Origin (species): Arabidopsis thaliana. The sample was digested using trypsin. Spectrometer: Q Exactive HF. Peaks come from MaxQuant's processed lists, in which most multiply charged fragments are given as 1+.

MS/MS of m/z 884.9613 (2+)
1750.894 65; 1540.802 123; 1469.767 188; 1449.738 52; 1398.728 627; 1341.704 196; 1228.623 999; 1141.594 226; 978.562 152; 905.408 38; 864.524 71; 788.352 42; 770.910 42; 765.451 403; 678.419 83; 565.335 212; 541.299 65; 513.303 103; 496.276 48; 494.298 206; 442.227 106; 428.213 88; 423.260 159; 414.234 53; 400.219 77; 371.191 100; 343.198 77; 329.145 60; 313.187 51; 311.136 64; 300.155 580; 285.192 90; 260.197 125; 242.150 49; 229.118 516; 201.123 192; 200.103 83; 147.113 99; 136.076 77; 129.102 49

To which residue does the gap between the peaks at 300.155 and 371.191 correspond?
Spacing 71.036 -> alanine (A), residue mass 71.037.

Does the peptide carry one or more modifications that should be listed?
Yes, the following: dioxidation on M8.

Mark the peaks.
1228.623 [y11]; 1398.728 [y13]; 300.155 [b3]; 229.118 [b2]; 765.451 [y7]; 1141.594 [y10]; 565.335 [y5]; 494.298 [y4]; 1341.704 [y12]; 201.123 [a2]; 1469.767 [y14]; 423.260 [y3]; 978.562 [y9]; 260.197 [y2]; 1540.802 [y15]; 513.303 [a6]; 371.191 [b4]; 147.113 [y1]; 428.213 [b5]; 678.419 [y6]; 200.103 [internal-AAG]; 343.198 [a4]; 136.076 [Imm-Y]; 400.219 [a5]; 864.524 [y8]; 541.299 [b6]; 329.145 [internal-EAAG]; 414.234 [internal-NVSL]; 313.187 [internal-AAGL]; 129.102 [y1-H2O]; 242.150 [internal-AGL]; 770.910 [y15 2+]; 905.408 [b9]

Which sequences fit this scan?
{"VEAAGLSM(diox)NVSLAAYLK": "90%"}